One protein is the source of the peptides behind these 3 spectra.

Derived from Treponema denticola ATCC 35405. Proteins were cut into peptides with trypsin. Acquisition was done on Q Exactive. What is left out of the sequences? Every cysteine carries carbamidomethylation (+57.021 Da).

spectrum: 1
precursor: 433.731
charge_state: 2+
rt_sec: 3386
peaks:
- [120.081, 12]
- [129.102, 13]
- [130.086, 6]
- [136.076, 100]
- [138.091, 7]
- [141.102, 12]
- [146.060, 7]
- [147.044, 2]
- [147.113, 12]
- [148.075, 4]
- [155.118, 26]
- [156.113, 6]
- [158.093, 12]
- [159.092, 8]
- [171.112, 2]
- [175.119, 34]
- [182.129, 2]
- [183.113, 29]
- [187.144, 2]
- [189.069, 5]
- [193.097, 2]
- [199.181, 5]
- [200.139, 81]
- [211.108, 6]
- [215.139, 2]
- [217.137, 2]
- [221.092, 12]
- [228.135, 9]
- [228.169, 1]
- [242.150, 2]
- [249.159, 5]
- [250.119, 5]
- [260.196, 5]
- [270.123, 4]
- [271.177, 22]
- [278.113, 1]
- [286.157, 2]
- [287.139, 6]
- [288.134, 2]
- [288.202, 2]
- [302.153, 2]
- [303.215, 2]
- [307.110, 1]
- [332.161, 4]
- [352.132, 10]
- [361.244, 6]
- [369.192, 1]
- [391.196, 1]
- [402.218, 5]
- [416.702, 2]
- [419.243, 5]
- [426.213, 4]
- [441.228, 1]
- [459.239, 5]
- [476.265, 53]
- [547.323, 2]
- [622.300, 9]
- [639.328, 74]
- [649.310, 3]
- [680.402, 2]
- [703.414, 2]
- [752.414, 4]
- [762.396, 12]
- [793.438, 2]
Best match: NLYGMLR
Confidence: very high
Fragment matches:
- imm(Y), 136.076
- y(1)-NH3, 158.093
- y(1), 175.119
- int GM, 189.069
- int YG-CO, 193.097
- a(2), 200.139
- b(2)-NH3, 211.108
- int YG, 221.092
- b(2), 228.135
- y(2)-NH3, 271.177
- y(2), 288.202
- int GML, 302.153
- int YGM, 352.132
- b(3), 391.196
- y(3)-NH3, 402.218
- y(3), 419.243
- y(4)-NH3, 459.239
- y(4), 476.265
- y(5)-NH3, 622.300
- y(5), 639.328
- y(6), 752.414

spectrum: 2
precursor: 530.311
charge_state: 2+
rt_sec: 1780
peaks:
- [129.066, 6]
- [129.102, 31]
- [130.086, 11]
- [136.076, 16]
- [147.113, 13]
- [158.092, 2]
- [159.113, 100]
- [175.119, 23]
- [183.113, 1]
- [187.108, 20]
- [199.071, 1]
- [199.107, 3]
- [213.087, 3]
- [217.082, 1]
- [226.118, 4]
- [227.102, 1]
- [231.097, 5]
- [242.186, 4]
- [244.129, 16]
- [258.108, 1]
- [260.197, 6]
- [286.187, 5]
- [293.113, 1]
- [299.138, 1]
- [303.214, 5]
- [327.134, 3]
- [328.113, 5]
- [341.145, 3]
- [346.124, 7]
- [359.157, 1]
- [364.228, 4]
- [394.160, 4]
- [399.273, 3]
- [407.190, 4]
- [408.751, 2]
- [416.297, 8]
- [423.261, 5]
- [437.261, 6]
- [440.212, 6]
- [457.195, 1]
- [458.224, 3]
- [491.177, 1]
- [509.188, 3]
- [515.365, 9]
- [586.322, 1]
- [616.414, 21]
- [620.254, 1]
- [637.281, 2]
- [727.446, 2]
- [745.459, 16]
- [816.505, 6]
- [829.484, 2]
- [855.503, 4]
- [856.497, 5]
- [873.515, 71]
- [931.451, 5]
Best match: SVGAETVIKR
Confidence: very high
Fragment matches:
- int GA, 129.066
- y(1)-NH3, 158.092
- a(2), 159.113
- y(1), 175.119
- b(2), 187.108
- int ET-H2O, 213.087
- b(3)-H2O, 226.118
- int ET, 231.097
- int IK, 242.186
- b(3), 244.129
- int GAE, 258.108
- y(2)-NH3, 286.187
- y(2), 303.214
- int GAET, 359.157
- y(6)-H2O++, 364.228
- y(3)-NH3, 399.273
- y(7)++, 408.751
- y(3), 416.297
- y(8)++, 437.261
- y(4), 515.365
- y(5), 616.414
- y(6)-H2O, 727.446
- y(6), 745.459
- y(8)-H2O, 855.503
- y(8), 873.515

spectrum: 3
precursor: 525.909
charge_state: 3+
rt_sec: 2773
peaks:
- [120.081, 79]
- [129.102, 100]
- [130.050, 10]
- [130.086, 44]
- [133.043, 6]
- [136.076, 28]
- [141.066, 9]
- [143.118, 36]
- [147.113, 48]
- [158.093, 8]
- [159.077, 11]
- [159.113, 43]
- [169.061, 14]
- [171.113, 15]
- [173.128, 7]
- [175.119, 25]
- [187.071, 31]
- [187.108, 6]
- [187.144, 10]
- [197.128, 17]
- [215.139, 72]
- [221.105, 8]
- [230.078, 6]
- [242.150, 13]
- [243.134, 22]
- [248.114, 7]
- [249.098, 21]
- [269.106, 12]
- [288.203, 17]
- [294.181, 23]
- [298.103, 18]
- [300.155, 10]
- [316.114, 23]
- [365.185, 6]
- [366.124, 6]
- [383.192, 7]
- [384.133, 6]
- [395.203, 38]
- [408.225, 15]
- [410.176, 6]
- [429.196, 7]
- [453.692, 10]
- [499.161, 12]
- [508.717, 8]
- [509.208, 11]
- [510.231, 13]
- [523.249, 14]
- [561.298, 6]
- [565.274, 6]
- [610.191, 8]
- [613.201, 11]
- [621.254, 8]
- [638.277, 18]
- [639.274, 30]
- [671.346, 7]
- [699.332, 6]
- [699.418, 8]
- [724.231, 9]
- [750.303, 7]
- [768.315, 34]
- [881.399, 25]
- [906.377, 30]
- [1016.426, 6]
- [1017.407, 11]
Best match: IEGEIQHMDDNFK
Confidence: very high
Fragment matches:
- imm(F), 120.081
- y(1)-H2O, 129.102
- y(1)-NH3, 130.086
- y(1), 147.113
- a(2), 215.139
- b(2), 243.134
- y(2), 294.181
- int EGE-H2O, 298.103
- b(3), 300.155
- int EGE, 316.114
- int HMD, 384.133
- y(3), 408.225
- b(4), 429.196
- y(7)++, 453.692
- int HMDD, 499.161
- y(8)-H2O++, 508.717
- y(8)-NH3++, 509.208
- y(4), 523.249
- y(5)-NH3, 621.254
- y(5), 638.277
- y(7), 906.377
- y(8)-H2O, 1016.426
- y(8)-NH3, 1017.407

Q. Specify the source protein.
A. Ornithine cyclodeaminase (arcB, Q73J22).

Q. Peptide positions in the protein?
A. SVGAETVIKR (18-27), IEGEIQHMDDNFK (257-269), NLYGMLR (333-339).

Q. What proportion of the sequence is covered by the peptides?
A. Sequence coverage is 9% (30 of 339 residues).